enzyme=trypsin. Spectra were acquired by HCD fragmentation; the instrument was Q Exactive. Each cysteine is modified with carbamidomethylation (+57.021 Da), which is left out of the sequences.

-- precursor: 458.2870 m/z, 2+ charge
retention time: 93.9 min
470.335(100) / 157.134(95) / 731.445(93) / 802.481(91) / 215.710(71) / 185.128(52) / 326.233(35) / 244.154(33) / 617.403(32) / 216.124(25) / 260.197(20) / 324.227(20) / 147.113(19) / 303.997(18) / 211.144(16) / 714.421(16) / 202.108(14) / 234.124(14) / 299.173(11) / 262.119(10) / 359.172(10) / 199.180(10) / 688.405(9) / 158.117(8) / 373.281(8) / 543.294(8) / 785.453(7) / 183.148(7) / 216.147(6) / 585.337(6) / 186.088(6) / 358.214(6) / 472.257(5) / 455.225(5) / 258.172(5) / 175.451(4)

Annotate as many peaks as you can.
{"147.113": "y1 +K", "260.197": "y2 +L", "373.281": "y3 +L", "470.335": "y4 +P", "617.403": "y5 +F", "731.445": "y6 +N", "802.481": "y7 +A", "185.128": "b2 +LA", "299.173": "b3 +N", "543.294": "b5 +FP", "714.421": "y6-NH3", "785.453": "y7-NH3", "157.134": "a2", "183.148": "int PL-CO", "186.088": "int AN", "211.144": "int PL", "234.124": "int NF-CO", "262.119": "int NF", "324.227": "int PLL", "358.214": "int FPL", "359.172": "int NFP", "472.257": "int NFPL"}

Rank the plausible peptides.
LANFPLLK, probability 99%

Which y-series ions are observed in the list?
y1, y2, y3, y4, y5, y6 and y7.

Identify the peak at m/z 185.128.
At m/z 185.128 the ion is b2, which denotes the first 2 residues (LA), charge 1+.

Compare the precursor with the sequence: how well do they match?
Calculated m/z: 458.2867; error: +0.6 ppm.

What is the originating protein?
Glutathione S-transferase A1 (GSTA1, Q28035), residues 175 to 182 (other genes whose proteins hold it: 2).